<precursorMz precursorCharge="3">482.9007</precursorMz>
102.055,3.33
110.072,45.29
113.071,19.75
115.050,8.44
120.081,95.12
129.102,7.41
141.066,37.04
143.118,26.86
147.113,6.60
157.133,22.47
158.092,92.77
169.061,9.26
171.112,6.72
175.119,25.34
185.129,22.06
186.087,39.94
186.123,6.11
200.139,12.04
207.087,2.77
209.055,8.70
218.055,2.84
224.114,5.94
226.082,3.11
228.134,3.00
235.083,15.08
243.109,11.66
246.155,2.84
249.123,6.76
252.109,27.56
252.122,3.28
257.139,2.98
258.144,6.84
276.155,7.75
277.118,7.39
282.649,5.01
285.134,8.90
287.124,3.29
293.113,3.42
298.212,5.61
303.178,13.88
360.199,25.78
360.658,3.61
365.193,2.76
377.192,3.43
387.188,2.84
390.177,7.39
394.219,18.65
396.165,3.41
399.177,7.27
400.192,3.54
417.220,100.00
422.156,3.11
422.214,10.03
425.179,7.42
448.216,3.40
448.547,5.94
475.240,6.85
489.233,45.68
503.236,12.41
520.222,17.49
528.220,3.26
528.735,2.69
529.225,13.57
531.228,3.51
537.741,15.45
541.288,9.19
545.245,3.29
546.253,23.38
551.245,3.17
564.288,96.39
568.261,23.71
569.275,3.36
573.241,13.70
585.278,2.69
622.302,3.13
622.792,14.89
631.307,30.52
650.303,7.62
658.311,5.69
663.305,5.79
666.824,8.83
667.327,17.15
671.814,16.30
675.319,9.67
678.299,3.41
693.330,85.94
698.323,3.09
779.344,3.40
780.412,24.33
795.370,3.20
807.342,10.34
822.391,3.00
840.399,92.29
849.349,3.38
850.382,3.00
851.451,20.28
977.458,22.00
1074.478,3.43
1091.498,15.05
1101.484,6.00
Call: NAGINHFEFGGGAR
Confidence: confident, 99%
Molecular formula: C63H91N21O19 | Error: +0.2 ppm | Cleavages seen: 13 of 13 | Observed mass: 1445.680 Da
Ion assignments: 102.055 -> immonium E | 110.072 -> immonium H | 115.050 -> int GG | 120.081 -> immonium F | 143.118 -> int GI-CO | 158.092 -> a2 | 169.061 -> b2-NH3 | 171.112 -> int GI | 175.119 -> y1 | 186.087 -> b2 | 200.139 -> int IN-CO | 224.114 -> int NH-CO | 226.082 -> b3-NH3 | 228.134 -> int IN | 243.109 -> b3 | 246.155 -> y2 | 249.123 -> int FE-CO | 252.109 -> int NH | 257.139 -> int HF-CO | 277.118 -> int FE | 282.649 -> y6(2+) | 285.134 -> int HF | 303.178 -> y3 | 360.199 -> y4 | 365.193 -> int INH | 399.177 -> int NHF | 400.192 -> y5-NH3 | 417.220 -> y5 | 422.214 -> int GINH | 489.233 -> y9(2+) | 528.220 -> int NHFE | 537.741 -> y10-NH3(2+) | 546.253 -> y10(2+) | 564.288 -> y6 | 622.302 -> y12-H2O(2+) | 622.792 -> y12-NH3(2+) | 631.307 -> y12(2+) | 658.311 -> y13-NH3(2+) | 666.824 -> y13(2+) | 675.319 -> y7-H2O | 693.330 -> y7 | 822.391 -> y8-H2O | 840.399 -> y8 | 977.458 -> y9 | 1074.478 -> y10-NH3 | 1091.498 -> y10

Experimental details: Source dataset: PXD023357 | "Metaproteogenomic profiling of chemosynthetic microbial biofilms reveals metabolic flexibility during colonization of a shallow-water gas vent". Recorded for this sample: organism: microbial mat metagenome (Epsilon- and Gammaproteobacteria); material: filamentous microbial biofilm; setting: shallow-water marine gas vent, about 3 m depth; extract: total protein, Laemmli buffer and urea, in-gel trypsin digest; method: label-free nanoLC-MS/MS, C18, Q Exactive HF, data-dependent acquisition. For digestion, trypsin was used.